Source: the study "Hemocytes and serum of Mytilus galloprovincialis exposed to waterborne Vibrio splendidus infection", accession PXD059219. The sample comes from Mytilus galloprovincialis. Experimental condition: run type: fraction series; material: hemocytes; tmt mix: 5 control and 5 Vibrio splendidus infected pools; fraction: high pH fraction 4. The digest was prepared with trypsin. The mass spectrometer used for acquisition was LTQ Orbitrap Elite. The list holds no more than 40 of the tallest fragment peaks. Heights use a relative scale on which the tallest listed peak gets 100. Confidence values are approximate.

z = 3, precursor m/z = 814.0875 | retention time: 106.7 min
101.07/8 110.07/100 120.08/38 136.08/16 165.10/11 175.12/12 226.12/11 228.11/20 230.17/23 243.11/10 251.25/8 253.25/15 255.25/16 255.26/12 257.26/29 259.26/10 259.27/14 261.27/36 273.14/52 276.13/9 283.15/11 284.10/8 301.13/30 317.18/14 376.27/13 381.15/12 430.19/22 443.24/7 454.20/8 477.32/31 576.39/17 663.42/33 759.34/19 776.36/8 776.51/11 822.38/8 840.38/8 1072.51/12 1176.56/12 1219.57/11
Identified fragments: 376.27 = y1; 477.32 = y2; 576.39 = y3; 663.42 = y4; 776.51 = y5; 381.15 = b3; 840.38 = b8; 822.38 = b8-H2O; 243.11 = internal QGG; 454.20 = internal NHTT; 101.07 = immonium Q; 110.07 = immonium H; 230.17 = tag ion
First choice: ENHTTGLSWNPQGGNALSVTK(tmt) (probable)
Elemental formula: C102[13C]4H167N30[15N]O35 | Theoretical neutral mass: 2439.2345 Da | Precursor mass error: +2.5 ppm | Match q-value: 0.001 | From protein: Adenylyl cyclase-associated protein (MGAL_10B040903, A0A8B6D2D4) | Location: 102-122 | Measured neutral mass: 2439.241 Da | Order not fixed by the main ion series: E1-H3, T4-S8, W9-A16